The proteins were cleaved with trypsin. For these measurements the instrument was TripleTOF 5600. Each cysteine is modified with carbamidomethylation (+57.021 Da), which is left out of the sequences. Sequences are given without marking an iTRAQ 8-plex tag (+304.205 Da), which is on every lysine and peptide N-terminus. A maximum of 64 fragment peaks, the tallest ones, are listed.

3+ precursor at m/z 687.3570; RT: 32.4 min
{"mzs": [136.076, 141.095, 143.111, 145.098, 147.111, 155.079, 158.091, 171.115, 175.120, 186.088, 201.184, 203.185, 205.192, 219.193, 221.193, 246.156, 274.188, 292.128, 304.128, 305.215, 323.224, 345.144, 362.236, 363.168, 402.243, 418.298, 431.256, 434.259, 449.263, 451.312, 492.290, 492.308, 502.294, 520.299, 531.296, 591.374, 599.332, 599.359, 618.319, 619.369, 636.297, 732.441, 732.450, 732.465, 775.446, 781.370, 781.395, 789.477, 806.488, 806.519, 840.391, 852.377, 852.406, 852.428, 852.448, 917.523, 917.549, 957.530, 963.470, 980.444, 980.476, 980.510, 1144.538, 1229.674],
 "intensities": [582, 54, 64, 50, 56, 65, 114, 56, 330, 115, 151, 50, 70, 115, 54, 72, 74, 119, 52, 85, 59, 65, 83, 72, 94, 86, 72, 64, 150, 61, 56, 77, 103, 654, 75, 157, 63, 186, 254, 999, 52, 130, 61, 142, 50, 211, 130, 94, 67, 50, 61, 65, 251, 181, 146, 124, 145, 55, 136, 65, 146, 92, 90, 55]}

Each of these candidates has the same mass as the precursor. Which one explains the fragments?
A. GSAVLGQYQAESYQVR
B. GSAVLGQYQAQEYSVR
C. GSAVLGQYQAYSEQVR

GSAVLGQYQAYSEQVR, listed as C. Matches among the b and y ions: 14 for A, 13 for B and 16 for C.

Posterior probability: 0.99
Labelled peaks:
ion	m/z
y1	175.120
y2	274.188
y3	402.243
y4	531.296
y5	618.319
y6	781.395
y7	852.428
y8	980.476
y10++	636.297
b1	362.236
b2	449.263
b3	520.299
b4	619.369
b5	732.450
b6	789.477
b7	917.549
y1-NH3	158.091
y8-NH3	963.470
b2-H2O	431.256
b3-H2O	502.294
a3	492.308
a4	591.374
int(GQ)	186.088
int(QY)	292.128
int(YQA)	363.168
Imm-Y	136.076
intact tag	305.215